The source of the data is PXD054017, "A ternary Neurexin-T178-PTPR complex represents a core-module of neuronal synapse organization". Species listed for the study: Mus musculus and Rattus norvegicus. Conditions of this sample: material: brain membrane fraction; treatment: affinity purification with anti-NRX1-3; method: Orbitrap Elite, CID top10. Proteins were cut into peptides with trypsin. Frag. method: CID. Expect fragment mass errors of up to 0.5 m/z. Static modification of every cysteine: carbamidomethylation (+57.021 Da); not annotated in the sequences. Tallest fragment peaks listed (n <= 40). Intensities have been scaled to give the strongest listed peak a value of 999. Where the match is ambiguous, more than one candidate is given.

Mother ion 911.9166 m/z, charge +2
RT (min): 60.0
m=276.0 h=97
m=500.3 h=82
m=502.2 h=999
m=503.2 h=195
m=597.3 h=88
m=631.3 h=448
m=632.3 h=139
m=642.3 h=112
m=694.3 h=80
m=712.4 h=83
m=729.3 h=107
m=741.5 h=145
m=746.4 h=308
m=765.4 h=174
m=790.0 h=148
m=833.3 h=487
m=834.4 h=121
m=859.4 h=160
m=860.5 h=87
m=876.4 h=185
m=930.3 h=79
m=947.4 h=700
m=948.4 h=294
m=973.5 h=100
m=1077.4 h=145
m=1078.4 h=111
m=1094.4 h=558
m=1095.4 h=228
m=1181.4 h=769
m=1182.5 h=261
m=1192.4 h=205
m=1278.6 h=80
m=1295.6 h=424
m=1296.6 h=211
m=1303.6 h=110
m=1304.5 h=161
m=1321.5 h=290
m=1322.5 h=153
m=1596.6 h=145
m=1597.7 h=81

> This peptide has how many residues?
15 amino acid residues.

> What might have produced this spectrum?
LLDWNSFNSDEPETR
Chance of being right: 99%
Other candidates: nothing close

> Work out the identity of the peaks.
y2 at 276.0, a4 at 500.3, y4 at 502.2, y4 isotope at 503.2, y5 at 631.3, y5 isotope at 632.3, b5 at 642.3, b6-NH3 at 712.4, b6 at 729.3, y12²⁺ at 741.5, y6 at 746.4, y13-H2O²⁺ at 790.0, y7 at 833.3, y7 isotope at 834.4, b7-NH3 at 859.4, b7-NH3 isotope at 860.5, b7 at 876.4, y8-NH3 at 930.3, y8 at 947.4, y8 isotope at 948.4, b8-NH3 at 973.5, b9 at 1077.4, b9 isotope at 1078.4, y9 at 1094.4, y9 isotope at 1095.4, y10 at 1181.4, y10 isotope at 1182.5, b10 at 1192.4, y11-NH3 at 1278.6, y11 at 1295.6, y11 isotope at 1296.6, b11-H2O at 1303.6, b11-NH3 at 1304.5, b11 at 1321.5, b11 isotope at 1322.5, y13 at 1596.6, y13 isotope at 1597.7

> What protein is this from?
C2 calcium-dependent domain containing 5 (C2cd5, A0A0N4SW58, Mus musculus), residues 71 to 85; number of other genes with the same peptide: 1.

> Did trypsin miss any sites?
There are none.